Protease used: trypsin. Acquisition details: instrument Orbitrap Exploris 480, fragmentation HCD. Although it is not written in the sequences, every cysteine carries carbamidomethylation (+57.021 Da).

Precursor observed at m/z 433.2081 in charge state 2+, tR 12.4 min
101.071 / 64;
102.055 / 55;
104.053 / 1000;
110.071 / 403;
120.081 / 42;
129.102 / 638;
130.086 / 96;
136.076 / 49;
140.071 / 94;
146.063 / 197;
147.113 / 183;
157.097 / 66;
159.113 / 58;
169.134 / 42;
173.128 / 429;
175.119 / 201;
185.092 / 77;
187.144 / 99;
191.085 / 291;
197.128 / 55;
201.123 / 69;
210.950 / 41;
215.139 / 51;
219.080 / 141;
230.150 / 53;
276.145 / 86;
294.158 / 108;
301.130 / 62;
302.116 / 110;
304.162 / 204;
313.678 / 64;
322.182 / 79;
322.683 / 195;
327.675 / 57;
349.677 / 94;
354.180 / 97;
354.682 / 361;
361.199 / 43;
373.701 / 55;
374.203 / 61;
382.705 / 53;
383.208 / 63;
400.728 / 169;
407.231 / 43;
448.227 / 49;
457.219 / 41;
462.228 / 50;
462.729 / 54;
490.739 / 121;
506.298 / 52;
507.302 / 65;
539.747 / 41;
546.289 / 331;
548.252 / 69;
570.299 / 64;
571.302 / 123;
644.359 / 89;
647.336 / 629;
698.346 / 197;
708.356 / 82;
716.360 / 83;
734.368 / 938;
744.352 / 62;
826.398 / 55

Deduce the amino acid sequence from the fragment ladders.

Precursor m/z 433.2081, charge 2+, neutral mass 864.402 Da.

We read the y series from the C-terminus, starting from water plus a proton (19.018):
y1 175.119: +156.101 = R
y2 304.162: +129.043 = E
y4 546.289: +242.127 = a mass that would fit E + L/I, or K + N
y5 647.336: +101.047 = T
y6 734.368: +87.032 = S
MH+ exceeds the last y ion by 131.04, corresponding to M

These singly charged ions give only part of the sequence: MST[242.127]ER.

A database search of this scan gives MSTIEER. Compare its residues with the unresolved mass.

The gap of 242.127 is IE, calculated 242.127.
The whole peptide comes to 864.401 Da, against 864.402 measured.

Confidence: 0.98
Explained peaks: {"y1": 175.119, "y2": 304.162, "y4": 546.289, "y5": 647.336, "y6": 734.368, "b2": 219.080, "y6-H2O": 716.360, "b3-H2O": 302.116, "a2": 191.085, "internal TI-CO": 187.144, "internal TI-H2O": 197.128, "internal TI": 215.139, "Imm-E": 102.055, "Imm-M": 104.053}
Looks chimeric with: GVHYLM[Oxidation]K, charge 2, m/z 432.23; its peaks: y1 147.113, b2 157.097, b3 294.158, y3 407.231, b4 457.219, y4 570.299